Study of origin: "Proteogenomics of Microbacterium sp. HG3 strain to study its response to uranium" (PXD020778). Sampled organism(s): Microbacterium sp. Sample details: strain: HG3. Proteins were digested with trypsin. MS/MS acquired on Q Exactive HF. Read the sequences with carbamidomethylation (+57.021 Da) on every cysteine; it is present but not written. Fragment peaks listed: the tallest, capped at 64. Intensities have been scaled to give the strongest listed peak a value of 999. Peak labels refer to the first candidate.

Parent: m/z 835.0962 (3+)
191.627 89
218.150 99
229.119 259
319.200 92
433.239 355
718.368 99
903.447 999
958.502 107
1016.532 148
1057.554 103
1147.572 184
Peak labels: y2 = 218.150; y3 = 319.200; y4 = 433.239; y7 = 718.368; y9 = 903.447; y10 = 1016.532; y11 = 1147.572; b9 = 958.502; b10 = 1057.554; int EV = 229.119
Matches:
- AVSPDEVLFVIDAMIGQDAVNTAK: 90%
PTMs: none
Mass error: -0.3 ppm
Intensity explained: 96%
Bonds covered: 9 of 23
Stretches of unproven order: A1-F9, I11-A13, G16-Q17, D18-V20, A23-K24